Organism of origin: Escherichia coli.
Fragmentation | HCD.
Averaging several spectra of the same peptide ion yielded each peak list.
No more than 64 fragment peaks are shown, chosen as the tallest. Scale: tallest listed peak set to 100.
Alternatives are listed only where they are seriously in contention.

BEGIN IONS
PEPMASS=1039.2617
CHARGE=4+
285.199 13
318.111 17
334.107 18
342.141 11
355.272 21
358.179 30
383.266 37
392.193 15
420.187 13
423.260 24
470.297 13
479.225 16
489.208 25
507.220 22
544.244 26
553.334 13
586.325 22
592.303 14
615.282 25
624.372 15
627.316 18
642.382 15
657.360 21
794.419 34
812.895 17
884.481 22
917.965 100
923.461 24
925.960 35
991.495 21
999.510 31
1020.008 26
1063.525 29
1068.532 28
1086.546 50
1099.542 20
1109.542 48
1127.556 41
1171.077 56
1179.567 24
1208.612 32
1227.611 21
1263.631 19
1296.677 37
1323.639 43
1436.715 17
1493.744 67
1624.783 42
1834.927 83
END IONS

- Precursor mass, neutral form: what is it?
  M = (m/z − 1.00728) × 4 = 4153.018 Da.

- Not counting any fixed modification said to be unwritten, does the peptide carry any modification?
  Yes, the peptide is modified: oxidation on M14.

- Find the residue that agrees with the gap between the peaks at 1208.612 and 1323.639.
  Difference 115.027, in line with aspartate (D) (residue mass 115.027).

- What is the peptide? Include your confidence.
  LAVVSTANQDSPLM[+15.9949]GEAISGASGFPIMGLDVWEHAYYLK 99%

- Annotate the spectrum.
  334.107 [int M[+15.9949]GE], 355.272 [a4], 358.179 [int PLM[+15.9949]], 383.266 [b4], 423.260 [y3], 470.297 [b5], 544.244 [int PLM[+15.9949]GE], 553.334 [b6-H2O], 586.325 [y4], 615.282 [int PLM[+15.9949]GEA], 624.372 [b7-H2O], 627.316 [int PIMGLD], 642.382 [b7], 657.360 [y5], 794.419 [y6], 812.895 [y13^2], 884.481 [b9], 917.965 [y15^2], 923.461 [y7], 991.495 [y16^2], 999.510 [b10], 1020.008 [y17^2], 1063.525 [y18^2], 1068.532 [b11-H2O], 1086.546 [b11], 1109.542 [y8], 1127.556 [y20^2], 1171.077 [y21^2], 1208.612 [y9], 1227.611 [y22^2], 1296.677 [b13], 1323.639 [y10], 1436.715 [y11], 1493.744 [y12], 1624.783 [y13], 1834.927 [y15]

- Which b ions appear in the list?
  b4, b5, b7, b9, b10, b11 and b13.

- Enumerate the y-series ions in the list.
  y3, y4, y5, y6, y7, y8, y9, y10, y11, y12, y13, y15, y16, y17, y18, y20, y21 and y22.